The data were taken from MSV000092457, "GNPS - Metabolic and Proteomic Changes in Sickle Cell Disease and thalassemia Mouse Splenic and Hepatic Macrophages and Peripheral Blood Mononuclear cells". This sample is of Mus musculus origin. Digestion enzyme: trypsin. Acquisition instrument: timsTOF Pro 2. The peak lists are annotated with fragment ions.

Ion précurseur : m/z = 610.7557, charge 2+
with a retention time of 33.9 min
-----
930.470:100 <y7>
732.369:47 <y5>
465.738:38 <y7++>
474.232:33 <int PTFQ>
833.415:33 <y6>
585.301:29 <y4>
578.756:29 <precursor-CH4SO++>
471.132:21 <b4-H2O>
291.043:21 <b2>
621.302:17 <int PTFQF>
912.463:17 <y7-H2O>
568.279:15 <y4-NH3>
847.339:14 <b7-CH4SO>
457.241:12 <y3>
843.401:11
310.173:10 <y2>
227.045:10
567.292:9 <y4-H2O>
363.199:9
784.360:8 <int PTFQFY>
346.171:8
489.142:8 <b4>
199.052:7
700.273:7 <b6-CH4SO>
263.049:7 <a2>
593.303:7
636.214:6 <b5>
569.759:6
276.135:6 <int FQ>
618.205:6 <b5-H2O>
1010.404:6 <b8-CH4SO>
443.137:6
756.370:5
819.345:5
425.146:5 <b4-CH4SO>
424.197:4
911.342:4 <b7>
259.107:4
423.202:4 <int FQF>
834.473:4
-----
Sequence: C[Pyro-carbamidomethyl]M[Oxidation]PTFQFYK
Reliability: 90%
Close rivals: -
Calculated monoisotopic mass: 1219.5042 Da
Bond coverage: 6 of 8
Protein match: Thioredoxin (Txn, P10639)
Location: 73-81
Species: Mus musculus
Precursor neutral mass: 1219.497 Da
Order taken from the database: C1-M2, Y8-K9